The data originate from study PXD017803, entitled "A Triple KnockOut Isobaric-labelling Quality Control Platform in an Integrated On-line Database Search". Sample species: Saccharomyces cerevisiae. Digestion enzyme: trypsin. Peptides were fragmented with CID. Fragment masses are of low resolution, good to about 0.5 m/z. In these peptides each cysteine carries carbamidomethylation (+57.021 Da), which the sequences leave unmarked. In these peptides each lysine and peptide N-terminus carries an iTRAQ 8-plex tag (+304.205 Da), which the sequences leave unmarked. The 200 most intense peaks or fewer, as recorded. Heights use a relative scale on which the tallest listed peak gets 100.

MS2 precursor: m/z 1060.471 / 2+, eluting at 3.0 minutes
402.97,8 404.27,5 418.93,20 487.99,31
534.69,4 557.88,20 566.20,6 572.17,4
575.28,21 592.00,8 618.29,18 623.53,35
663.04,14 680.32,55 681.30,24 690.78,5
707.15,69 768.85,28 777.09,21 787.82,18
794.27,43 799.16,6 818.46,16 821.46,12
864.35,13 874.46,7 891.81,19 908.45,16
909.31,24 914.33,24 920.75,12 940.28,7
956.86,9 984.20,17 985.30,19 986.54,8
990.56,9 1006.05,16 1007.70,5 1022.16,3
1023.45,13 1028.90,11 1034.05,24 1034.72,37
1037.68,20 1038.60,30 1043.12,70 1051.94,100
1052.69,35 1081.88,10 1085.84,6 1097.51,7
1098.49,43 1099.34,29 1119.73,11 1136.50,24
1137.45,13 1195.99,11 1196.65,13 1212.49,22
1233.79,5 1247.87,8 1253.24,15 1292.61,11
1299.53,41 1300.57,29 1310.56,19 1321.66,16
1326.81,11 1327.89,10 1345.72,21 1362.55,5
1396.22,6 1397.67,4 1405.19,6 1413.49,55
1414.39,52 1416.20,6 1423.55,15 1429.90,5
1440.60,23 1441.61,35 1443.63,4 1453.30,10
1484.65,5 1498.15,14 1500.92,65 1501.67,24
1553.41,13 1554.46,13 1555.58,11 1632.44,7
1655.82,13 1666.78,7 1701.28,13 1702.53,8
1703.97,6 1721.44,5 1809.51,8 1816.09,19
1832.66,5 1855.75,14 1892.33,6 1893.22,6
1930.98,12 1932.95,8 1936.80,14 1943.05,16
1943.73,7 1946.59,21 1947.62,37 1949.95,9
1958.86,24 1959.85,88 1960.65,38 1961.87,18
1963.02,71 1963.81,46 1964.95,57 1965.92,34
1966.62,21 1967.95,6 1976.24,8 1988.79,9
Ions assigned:
* 566.20 = y5
* 623.53 = y6
* 680.32 = y7
* 794.27 = y8
* 908.45 = y9
* 1136.50 = y11
* 1299.53 = y12
* 1413.49 = y13
* 1500.92 = y14
* 821.46 = b5
* 1098.49 = b7
* 1212.49 = b8
* 1440.60 = b10
* 1423.55 = b10-NH3
* 707.15 = b4 or y13++
* 1051.94 = p-H2O++
* 681.30 = y7 isotope
* 1099.34 = b7 isotope
* 1137.45 = y11 isotope
* 1300.57 = y12 isotope
* 1414.39 = y13 isotope
What it could be:
  NNSSNYNNNNGGYNGGR [probable, 90%]
Modified residues: only the fixed ones | Formula: C77[13C]7H126N31[15N]O33 | Explained intensity: 32% | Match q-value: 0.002 | From protein: ATP-dependent RNA helicase DED1 (DED1, P06634) | Position in protein: 35-51 | Stretches of unproven order: N1-S3, Y13-R17